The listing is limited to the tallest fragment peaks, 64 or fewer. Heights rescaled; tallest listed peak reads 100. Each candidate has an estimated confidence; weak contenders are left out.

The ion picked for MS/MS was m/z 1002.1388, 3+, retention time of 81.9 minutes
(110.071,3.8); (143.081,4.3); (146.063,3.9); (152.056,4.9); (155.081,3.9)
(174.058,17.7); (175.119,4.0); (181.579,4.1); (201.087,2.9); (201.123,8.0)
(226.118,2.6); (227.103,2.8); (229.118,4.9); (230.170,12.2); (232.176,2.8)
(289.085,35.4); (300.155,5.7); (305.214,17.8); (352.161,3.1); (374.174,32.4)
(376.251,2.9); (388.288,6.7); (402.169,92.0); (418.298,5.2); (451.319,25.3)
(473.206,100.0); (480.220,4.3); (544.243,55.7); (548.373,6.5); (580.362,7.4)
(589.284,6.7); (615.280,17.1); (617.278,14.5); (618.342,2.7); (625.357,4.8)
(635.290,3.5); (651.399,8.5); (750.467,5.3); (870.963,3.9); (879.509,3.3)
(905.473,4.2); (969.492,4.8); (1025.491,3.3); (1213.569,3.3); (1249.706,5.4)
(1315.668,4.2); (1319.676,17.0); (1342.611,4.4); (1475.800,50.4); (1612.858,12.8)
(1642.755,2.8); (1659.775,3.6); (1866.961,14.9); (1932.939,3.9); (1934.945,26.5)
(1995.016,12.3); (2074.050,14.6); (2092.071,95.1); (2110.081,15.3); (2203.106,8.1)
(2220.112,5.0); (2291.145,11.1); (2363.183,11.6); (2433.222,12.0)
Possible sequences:
#1 [+42.0106]-MDLAAAAEPGAGS[+79.9663]QHPEVRDEVAEK[+304.2071] | 0.99
Calculated monoisotopic mass: 3003.3970 Da | Bond coverage: 15 of 24 | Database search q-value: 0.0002 | Taxon: Mus musculus
Fragment assignments:
110.071 imm H
143.081 internal AA
146.063 a1
155.081 internal PG
174.058 b1
201.087 internal AE
201.123 internal DL-CO
226.118 internal PGA
227.103 internal EP
229.118 internal DL
289.085 b2
300.155 internal DLA
305.214 cleaved tag
374.174 a3
402.169 b3
451.319 y1
473.206 b4
544.243 b5
580.362 y2
615.280 b6
625.357 y8^2
651.399 y3
750.467 y4
870.963 y12^2
879.509 y5
905.473 y13-H3PO4^2
1249.706 y8
1475.800 y10
1612.858 y11
1866.961 y14-H3PO4
1995.016 y16-H3PO4
2092.071 y17-H3PO4
2363.183 y20-H3PO4

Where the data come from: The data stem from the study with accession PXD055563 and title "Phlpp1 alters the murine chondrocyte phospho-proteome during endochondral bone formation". Biological source: Mus musculus. Conditions of this sample: material: chondrocytes; extract: phosphopeptide enriched (Fe-NTA); fraction: 03. Digestion was done with trypsin. The experiment used Orbitrap Fusion Lumos as its mass spectrometer.